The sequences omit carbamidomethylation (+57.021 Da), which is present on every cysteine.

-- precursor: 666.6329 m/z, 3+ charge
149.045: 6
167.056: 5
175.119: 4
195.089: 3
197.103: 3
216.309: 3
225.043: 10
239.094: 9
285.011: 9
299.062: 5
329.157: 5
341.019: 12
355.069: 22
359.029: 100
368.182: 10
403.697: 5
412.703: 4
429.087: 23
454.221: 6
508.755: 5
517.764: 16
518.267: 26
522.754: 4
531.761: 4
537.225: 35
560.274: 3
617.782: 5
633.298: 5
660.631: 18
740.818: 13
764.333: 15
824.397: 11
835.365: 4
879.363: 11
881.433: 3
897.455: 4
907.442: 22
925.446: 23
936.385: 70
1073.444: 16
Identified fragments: 175.12: y1 | 195.09: int HG | 197.10: b2-NH3 | 329.16: b3 | 368.18: b7-H2O^2 | 403.70: b8-H2O^2 | 412.70: b8^2 | 454.22: b9-H2O^2 | 518.27: y4 | 522.75: b10-H2O^2 | 531.76: b10^2 | 537.23: y9^2 | 560.27: b11^2 | 617.78: b12^2 | 633.30: y5 | 660.63: prec-H2O^3 | 740.82: b14^2 | 764.33: y6 | 824.40: b8 | 835.37: y15^2 | 879.36: y7 | 897.46: a9 | 907.44: b9-H2O | 925.45: b9 | 936.39: y8 | 1073.44: y9
Matches:
* GRDHTVSATHGDMDQNTR, probability 99%
Mods: none | Chemical formula: C77H124N30O31S | Theoretical neutral mass: 1996.8769 Da | Cleavages seen: 9 of 17 | Measured neutral mass: 1996.877 Da | Stretches of unproven order: G1-D3, H4-A8, Q15-T17

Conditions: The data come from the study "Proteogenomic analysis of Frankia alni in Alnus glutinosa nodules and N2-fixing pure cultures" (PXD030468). Experimental condition: organism: Frankia alni; strain: ACN14a. The protein sample was treated with trypsin for digestion. Acquisition was done on Q Exactive HF.